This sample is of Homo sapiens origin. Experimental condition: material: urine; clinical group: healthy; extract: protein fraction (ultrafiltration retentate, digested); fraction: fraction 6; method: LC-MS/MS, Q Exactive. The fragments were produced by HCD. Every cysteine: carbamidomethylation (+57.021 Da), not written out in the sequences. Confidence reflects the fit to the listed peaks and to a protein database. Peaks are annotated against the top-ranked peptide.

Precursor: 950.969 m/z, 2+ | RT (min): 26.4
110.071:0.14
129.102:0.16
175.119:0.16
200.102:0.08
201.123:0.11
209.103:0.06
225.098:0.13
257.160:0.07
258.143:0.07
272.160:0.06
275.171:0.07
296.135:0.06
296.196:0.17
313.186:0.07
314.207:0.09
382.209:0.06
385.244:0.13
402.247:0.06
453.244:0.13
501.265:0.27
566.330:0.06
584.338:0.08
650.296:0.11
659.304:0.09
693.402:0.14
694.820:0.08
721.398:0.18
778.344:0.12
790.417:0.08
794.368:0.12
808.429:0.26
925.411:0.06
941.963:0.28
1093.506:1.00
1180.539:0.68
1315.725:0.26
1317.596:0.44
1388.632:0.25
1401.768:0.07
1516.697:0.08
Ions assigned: 175.12 -> y1, 402.25 -> y3, 778.34 -> y6, 925.41 -> y7, 1093.51 -> y9, 1180.54 -> y10, 1317.60 -> y11, 659.30 -> y11(2+), 1388.63 -> y12, 694.82 -> y12(2+), 1516.70 -> y13, 794.37 -> y14(2+), 201.12 -> b2, 314.21 -> b3, 385.24 -> b4, 584.34 -> b6, 721.40 -> b7, 808.43 -> b8, 453.24 -> b9(2+), 257.16 -> y2-NH3, 650.30 -> y11-H2O(2+), 296.20 -> b3-H2O, 566.33 -> b6-H2O, 790.42 -> b8-H2O, 693.40 -> a7, 941.96 -> precursor-H2O(2+), 200.10 -> internal AQ, 209.10 -> internal AH, 225.10 -> internal HS, 272.16 -> internal SIA, 296.14 -> internal AHS, 313.19 -> internal IAQ, 110.07 -> imm H
Shortlist: {"LSIAQAHSPAFSCEQVR": 0.99}
Modifications: only the fixed ones
Calculated monoisotopic mass: 1899.9261 Da
Explained intensity: 85%
Source protein: Monocyte differentiation antigen CD14 (CD14, P08571)
Taxon: Homo sapiens
Neutral mass: 1899.923 Da